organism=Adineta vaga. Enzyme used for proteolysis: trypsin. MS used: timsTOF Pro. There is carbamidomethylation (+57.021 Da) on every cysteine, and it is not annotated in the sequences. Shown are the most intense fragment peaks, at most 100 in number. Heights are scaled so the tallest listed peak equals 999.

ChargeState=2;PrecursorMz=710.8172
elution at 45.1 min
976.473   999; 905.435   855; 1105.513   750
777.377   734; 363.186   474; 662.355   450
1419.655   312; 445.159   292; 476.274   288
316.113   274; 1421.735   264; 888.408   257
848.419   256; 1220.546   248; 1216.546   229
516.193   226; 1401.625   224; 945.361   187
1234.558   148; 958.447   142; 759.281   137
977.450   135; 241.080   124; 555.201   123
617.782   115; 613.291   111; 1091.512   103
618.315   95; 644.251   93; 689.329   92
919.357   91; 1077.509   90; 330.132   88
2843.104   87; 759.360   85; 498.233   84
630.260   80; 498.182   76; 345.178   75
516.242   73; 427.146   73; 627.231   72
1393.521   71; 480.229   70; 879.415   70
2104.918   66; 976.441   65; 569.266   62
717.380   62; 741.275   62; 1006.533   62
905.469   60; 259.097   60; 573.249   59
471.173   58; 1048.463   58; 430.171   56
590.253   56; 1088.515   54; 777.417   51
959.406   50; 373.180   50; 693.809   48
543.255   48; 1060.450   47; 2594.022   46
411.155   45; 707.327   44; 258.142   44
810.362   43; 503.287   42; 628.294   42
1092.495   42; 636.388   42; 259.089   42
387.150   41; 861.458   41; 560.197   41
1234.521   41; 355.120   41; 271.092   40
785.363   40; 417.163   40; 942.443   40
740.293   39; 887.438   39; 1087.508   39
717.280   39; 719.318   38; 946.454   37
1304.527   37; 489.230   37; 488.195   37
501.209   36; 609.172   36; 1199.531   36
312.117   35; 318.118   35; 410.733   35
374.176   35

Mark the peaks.
363.186 y_3 +SEK
476.274 y_4 +I
662.355 y_5 +W
777.377 y_6 +D
905.435 y_7 +Q
976.473 y_8 +A
1105.513 y_9 +E
1234.558 y_10 +E
617.782 y_10^2+
316.113 b_3 +DAE
445.159 b_4 +E
516.193 b_5 +A
644.251 b_6 +Q
759.281 b_7 +D
945.361 b_8 +W
258.142 y_2-18
345.178 y_3-18
759.360 y_6-18
888.408 y_7-17
480.229 y_8-17^2+
1087.508 y_9-18
1216.546 y_10-18
427.146 b_4-18
498.182 b_5-18
627.231 b_6-17
741.275 b_7-18
417.163 a_4
488.195 a_5
312.117 internal AEE-18
330.132 internal AEE
430.171 internal QDW
501.209 internal AQDW
516.242 internal WISE
543.255 internal QDWI

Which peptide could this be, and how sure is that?
DAEEAQDWISEK (99%)

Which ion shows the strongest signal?
What appears at m/z 976.473 is y_8, namely the last 8 residues (AQDWISEK), charge 1+.

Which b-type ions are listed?
b3, b4, b5, b6, b7 and b8.

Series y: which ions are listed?
y3, y4, y5, y6, y7, y8, y9 and y10.

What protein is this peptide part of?
Spectrin alpha chain (EDS130_LOCUS7387, A0A813WB21, Adineta ricciae), residues 1096 to 1107; it is shared, with other genes numbering 7.